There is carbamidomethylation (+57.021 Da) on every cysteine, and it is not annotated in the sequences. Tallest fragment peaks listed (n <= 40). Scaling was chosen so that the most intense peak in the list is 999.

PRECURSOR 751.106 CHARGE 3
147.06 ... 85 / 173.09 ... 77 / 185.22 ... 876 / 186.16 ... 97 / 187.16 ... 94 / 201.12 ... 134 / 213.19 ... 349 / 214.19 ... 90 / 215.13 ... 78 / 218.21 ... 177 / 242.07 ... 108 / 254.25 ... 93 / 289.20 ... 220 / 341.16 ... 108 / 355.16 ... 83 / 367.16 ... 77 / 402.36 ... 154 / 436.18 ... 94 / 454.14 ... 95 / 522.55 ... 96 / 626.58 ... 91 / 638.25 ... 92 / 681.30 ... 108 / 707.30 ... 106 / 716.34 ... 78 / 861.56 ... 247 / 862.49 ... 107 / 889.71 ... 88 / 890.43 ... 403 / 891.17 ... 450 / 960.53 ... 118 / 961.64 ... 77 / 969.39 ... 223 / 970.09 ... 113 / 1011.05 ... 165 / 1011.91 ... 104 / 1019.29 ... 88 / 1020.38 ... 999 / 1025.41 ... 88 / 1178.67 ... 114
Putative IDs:
1) VLTGTPLRPGVSIVSGN[+0.9840]TVLAAK, probability 0.85
2) something unlisted, probability 0.15
Chemical formula: C100H175N27O31
Matched intensity: 65%
Backbone bonds with an ion: 11 of 22
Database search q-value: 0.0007
Measured neutral mass: 2250.296 Da
Order not shown by the fragments: V1-L2, G4-T5, P6-R8, P9-S12, S15-V19
Peaks accounted for: {"147.06": "y1", "185.22": "a2", "201.12": "y2-NH3", "213.19": "b2", "218.21": "y2", "289.20": "y3", "402.36": "y4", "707.30": "y15++", "861.56": "y9", "862.49": "y9 13C", "890.43": "y18++", "960.53": "y10", "961.64": "y10 13C", "969.39": "y20++", "1011.05": "y21-H2O++", "1020.38": "y21++", "1178.67": "b12"}

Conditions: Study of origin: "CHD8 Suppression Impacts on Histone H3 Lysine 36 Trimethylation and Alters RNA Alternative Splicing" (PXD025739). The sample was prepared from Homo sapiens. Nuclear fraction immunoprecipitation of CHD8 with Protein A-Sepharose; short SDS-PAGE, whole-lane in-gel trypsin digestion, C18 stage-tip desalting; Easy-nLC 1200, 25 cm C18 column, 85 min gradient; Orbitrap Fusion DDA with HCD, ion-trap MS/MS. Sample details: strain: iPSC-derived neural progenitor line GM8330-8; material: nuclear fraction; treatment: CHD8 immunoprecipitation (antibody NB100-60418, C-terminal); extract: co-immunoprecipitate, in-gel trypsin digest. Proteins were subjected to digestion with trypsin. Measured on Orbitrap Fusion (HCD). Fragment m/z values are accurate only to about 0.5.